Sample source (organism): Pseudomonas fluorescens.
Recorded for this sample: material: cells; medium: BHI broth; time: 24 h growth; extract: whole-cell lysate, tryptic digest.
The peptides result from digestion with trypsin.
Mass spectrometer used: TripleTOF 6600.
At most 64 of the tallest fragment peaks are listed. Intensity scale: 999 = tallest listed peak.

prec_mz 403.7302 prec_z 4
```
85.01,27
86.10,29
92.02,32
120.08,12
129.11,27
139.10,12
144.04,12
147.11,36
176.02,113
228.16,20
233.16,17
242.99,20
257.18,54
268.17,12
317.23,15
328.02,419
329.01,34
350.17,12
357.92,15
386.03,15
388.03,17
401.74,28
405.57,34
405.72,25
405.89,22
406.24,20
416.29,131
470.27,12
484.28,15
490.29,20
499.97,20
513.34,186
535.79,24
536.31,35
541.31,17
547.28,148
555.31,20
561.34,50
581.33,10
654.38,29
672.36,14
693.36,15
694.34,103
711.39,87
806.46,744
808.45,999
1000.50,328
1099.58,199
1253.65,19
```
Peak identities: 147.11 y1, 416.29 y4, 513.34 y5, 257.18 y5(2+), 536.31 y10(2+), 470.27 b4, 541.31 b5, 672.36 b6, 1000.50 b9, 1099.58 b10, 1253.65 b12, 405.72 b7-18(2+), 806.46 p(2+), 268.17 internal PGL, 86.10 imm L/I
Peptide matches:
1. LREAAMRGDVPGLVK | confident
Elemental formula: C69H122N22O20S; Calculated monoisotopic mass: 1610.8926 Da; Precursor error: -0.6 ppm; Bonds covered: 8 of 14; Protein: Small ribosomal subunit protein uS14 (rpsN, A0A423N898); Position in protein: 84-98; Stretches of unproven order: L1-A4, R7-D9, L13-V14